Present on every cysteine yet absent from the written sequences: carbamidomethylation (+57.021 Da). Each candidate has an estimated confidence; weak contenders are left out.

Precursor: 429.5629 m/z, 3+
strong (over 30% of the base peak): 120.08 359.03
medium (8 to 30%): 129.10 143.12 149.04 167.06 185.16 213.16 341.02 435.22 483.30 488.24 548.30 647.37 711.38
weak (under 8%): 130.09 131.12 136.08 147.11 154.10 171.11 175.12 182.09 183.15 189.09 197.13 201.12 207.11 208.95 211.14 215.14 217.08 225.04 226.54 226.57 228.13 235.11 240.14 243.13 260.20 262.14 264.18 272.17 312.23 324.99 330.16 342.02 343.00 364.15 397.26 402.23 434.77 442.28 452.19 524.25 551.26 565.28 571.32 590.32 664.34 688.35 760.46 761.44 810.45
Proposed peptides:
#1 FSEIVGQEHIK: 99%
Cleavages seen: 7 of 10; From protein: DNA polymerase III subunit gamma/tau (dnaX, A0ABX5QRD0); Taxon: Fervidobacterium changbaicum; Neutral mass: 1285.667 Da
Marked peaks:
120.08: immonium F
129.10: y1-H2O
711.38: y6
147.11: y1
810.45: y7
207.11: a2
130.09: y1-NH3
260.20: y2
235.11: b2
397.26: y3
364.15: b3

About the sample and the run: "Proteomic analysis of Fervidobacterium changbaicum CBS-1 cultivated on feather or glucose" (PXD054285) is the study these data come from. In terms of species, the sample is from Fervidobacterium changbaicum. Experimental condition: strain: CBS-1; genome: CP026721. The digestion used trypsin. Spectra were acquired on Orbitrap Exploris 480.